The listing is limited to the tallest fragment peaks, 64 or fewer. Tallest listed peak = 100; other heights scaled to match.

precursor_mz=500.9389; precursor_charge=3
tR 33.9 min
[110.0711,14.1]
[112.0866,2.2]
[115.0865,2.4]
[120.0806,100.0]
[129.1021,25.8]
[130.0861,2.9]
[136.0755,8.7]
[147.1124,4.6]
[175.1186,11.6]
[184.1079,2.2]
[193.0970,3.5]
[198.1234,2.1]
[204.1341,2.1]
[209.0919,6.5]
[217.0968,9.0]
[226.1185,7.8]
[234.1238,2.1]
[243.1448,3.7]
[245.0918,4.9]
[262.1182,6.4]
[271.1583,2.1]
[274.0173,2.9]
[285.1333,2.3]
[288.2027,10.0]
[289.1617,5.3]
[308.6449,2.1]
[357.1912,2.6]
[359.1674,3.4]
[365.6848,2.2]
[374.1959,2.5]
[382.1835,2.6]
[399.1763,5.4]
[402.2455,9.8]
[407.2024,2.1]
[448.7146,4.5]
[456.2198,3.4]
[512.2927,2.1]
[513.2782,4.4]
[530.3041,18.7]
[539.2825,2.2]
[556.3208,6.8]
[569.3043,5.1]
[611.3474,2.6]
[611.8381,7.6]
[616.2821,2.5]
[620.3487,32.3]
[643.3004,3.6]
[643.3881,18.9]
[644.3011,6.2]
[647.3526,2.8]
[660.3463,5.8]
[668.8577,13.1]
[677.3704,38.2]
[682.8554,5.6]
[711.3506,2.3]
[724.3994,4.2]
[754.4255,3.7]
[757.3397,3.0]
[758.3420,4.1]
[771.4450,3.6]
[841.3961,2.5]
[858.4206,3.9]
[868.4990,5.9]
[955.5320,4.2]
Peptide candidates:
1. FNQRSPQLQNLR (firm, 99%)
PTMs: none
Chemical formula: C64H105N23O19
Calculated mass: 1499.7957 Da
Error: -0.6 ppm
Bond coverage: 11 of 11
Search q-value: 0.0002
Order not fixed by the main ion series: none
What each peak is:
  120.0806 imm. F
  677.3704 y11(2+)
  620.3487 y10(2+)
  643.3881 y5
  530.3041 y4
  668.8577 y11-17(2+)
  175.1186 y1
  288.2027 y2
  402.2455 y3
  226.1185 int. PQ
  611.8381 y10-17(2+)
  556.3208 y9(2+)
  262.1182 b2
  868.4990 y7
  245.0918 b2-17
  513.2782 y4-17
  955.5320 y8
  858.4206 b7
  754.4255 y6-17
  771.4450 y6
  611.3474 y10-18(2+)
  616.2821 b5-17
  841.3961 b7-17
  112.0866 imm. R-17
  365.6848 b6(2+)
  234.1238 a2
  198.1234 int. PQ-28
  308.6449 b5-17(2+)
  512.2927 y4-18

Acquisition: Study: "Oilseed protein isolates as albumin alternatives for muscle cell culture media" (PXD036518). The study tests bulk oilseed protein isolates from rapeseed, cottonseed and soybean as cheap replacements for recombinant albumin in serum-free media for bovine muscle stem cells. The isolates were characterized by shotgun proteomics to relate their protein composition to their function in culture. Digested with trypsin. The spectra come from Orbitrap Exploris 480, and fragmentation was by HCD.